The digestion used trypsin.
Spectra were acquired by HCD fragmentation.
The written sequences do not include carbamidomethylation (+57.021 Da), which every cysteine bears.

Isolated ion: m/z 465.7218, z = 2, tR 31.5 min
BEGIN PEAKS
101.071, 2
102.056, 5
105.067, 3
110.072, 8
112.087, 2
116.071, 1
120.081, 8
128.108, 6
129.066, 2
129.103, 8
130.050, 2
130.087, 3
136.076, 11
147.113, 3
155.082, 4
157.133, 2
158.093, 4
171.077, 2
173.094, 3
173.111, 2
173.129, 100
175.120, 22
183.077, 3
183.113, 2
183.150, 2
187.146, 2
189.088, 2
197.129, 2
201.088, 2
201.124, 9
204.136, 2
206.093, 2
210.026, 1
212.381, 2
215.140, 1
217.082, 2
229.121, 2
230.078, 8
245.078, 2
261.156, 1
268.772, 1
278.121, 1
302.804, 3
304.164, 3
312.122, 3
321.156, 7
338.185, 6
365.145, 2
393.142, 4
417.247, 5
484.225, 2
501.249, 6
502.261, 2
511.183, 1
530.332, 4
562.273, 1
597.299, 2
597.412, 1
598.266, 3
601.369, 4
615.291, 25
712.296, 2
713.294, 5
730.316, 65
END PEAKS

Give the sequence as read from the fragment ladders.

A precursor at m/z 465.7218 with charge 2+ means a neutral mass of 929.429 Da.

Series: y; read from: C-terminus; start: water plus a proton (19.018):
y1 175.120: +156.102 = R
y2 338.185: +163.065 = Y
y3 501.249: +163.064 = Y
y4 615.291: +114.042 = N
y5 730.316: +115.025 = D
Last y ion to whole peptide (MH+): 200.12 = a gap consistent with L/I + S, or T + V

Reading, N- to C-terminus: {200.12}DNYYR (unresolved stretches are given as masses).

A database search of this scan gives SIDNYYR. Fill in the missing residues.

SI weighs 200.116, for the gap of 200.12.
Calculated mass 929.424 Da; observed 929.429 Da.

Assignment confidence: very strong
Identified fragments: 112.087 is immonium R-17, 136.076 is immonium Y, 158.093 is y1-17, 173.129 is a2, 175.120 is y1, 183.113 is b2-18, 201.124 is b2, 229.121 is int. ID, 230.078 is int. DN, 321.156 is y2-17, 338.185 is y2, 393.142 is int. DNY, 484.225 is y3-17, 501.249 is y3, 598.266 is y4-17, 615.291 is y4, 713.294 is y5-17, 730.316 is y5